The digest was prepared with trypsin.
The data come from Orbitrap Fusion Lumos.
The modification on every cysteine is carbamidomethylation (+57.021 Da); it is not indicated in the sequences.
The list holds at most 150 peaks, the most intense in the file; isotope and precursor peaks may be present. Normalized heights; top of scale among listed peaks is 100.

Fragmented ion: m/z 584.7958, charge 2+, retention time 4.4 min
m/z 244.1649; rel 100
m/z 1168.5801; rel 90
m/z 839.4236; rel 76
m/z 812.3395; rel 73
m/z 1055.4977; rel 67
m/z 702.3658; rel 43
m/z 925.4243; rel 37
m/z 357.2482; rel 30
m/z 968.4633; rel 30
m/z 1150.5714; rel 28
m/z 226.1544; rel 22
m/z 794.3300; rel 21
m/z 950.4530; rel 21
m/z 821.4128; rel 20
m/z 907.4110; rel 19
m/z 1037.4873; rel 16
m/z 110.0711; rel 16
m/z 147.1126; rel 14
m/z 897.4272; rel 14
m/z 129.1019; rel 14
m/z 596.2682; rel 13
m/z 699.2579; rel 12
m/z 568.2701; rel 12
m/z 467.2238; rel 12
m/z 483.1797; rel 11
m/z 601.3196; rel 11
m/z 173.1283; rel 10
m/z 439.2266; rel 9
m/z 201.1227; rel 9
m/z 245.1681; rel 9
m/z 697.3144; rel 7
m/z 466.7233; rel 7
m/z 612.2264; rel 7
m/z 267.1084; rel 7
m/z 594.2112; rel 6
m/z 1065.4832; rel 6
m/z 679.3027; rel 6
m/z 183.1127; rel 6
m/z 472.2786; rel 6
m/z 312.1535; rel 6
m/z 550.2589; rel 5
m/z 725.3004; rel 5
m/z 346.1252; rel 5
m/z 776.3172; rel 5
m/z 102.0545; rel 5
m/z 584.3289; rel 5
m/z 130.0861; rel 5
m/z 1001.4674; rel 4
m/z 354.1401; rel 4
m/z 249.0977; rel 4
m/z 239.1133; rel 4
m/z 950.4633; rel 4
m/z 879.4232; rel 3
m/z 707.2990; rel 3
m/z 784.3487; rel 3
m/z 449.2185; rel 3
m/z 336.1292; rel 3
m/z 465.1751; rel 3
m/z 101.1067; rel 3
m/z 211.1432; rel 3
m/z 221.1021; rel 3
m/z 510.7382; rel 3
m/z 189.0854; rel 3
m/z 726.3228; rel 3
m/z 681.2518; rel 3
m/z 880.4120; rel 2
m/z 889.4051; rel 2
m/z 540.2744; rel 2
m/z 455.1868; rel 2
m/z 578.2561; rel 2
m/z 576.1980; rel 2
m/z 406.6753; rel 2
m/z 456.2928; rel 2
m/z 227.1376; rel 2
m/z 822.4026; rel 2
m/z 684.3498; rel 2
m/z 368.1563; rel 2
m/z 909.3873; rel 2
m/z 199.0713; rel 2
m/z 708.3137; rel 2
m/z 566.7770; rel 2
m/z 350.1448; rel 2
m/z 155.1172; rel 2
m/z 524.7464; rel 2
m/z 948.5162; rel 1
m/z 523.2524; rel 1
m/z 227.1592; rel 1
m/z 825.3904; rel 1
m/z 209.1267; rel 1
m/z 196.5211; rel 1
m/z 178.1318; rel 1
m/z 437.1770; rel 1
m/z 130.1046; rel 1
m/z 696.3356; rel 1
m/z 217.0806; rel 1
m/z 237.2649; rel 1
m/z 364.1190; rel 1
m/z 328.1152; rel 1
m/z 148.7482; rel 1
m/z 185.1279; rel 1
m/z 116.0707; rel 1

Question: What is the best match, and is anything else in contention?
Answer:
* LSEHTEDLPK (confidence 99%)

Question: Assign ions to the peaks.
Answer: immonium K (101.11) | immonium E (102.05) | immonium H (110.07) | y1-18 (129.10) | y1-17 (130.09) | y1-18 13C (130.10) | y1 (147.11) | a2 (173.13) | b2-18 (183.11) | SE-28 internal (189.09) | SE-18 internal (199.07) | b2 (201.12) | LP internal (211.14) | SE internal (217.08) | HT-18 internal (221.10) | y2-18 (226.15) | y2-17 (227.14) | y2-18 13C (227.16) | HT internal (239.11) | y2 (244.16) | y2 13C (245.17) | EH-18 internal (249.10) | EH internal (267.11) | b3-18 (312.15) | TED-18 internal (328.12) | SEH-18 internal (336.13) | TED internal (346.13) | EHT-18 internal (350.14) | SEH internal (354.14) | y3 (357.25) | EHT internal (368.16) | b7^2 (406.68) | a4 (439.23) | SEHT internal (455.19) | b4 (467.22) | y4 (472.28) | HTED internal (483.18) | a5 (540.27) | b5-18 (550.26) | b5 (568.27) | y5 (601.32) | b6-18 (679.30) | y6-18 (684.35) | b6 (697.31) | y6 (702.37) | a7 (784.35) | b7-18 (794.33) | b7 (812.34) | y7-18 (821.41) | y7-17 (822.40) | y7 (839.42) | a8 (897.43) | b8-18 (907.41) | b8 (925.42) | y8-18 (950.45) | y8 (968.46) | y9-18 (1037.49) | y9 (1055.50) | precursor (1168.58)

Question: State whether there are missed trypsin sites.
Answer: It has none.